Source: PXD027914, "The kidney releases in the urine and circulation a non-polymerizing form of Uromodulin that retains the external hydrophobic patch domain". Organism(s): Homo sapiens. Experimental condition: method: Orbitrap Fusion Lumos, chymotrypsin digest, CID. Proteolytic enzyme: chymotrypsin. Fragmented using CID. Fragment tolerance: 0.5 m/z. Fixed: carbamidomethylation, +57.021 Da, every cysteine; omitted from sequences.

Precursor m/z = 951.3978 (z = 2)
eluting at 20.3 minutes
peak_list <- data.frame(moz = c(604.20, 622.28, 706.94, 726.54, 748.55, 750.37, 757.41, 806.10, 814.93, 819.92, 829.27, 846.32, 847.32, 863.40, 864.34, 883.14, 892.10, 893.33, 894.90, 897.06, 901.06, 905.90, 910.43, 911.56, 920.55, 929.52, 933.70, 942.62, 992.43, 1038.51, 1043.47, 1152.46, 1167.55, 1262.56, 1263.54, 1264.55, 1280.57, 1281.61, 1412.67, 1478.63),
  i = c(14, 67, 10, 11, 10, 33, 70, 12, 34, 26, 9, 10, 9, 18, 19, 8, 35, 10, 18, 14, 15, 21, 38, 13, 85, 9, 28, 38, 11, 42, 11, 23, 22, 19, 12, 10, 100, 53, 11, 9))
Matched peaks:
ion	m/z
y6-H2O or b5-NH3	604.20
y6	622.28
y12²⁺	706.94
y7	750.37
y13²⁺	757.41
y14²⁺	814.93
b13²⁺	819.92
b7-H2O	846.32
b14²⁺	863.40
b7	864.34
b15²⁺	892.10
y15²⁺	894.90
y8	910.43
y8 isotope	911.56
precursor-H2O²⁺	942.62
b8	992.43
y9	1038.51
b9	1152.46
y10	1167.55
b10-H2O	1262.56
b10	1280.57
y11	1281.61
y12	1412.67
b12	1478.63
Candidate: LCDTMNEKCKPTCSGT (99%)
Elemental formula: C73H124N22O29S4; Monoisotopic mass: 1900.7787 Da; Error: +1.2 ppm; Backbone bonds with an ion: 14 of 15; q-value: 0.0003; Organism: Homo sapiens; Cleavage: one end was not made by the enzyme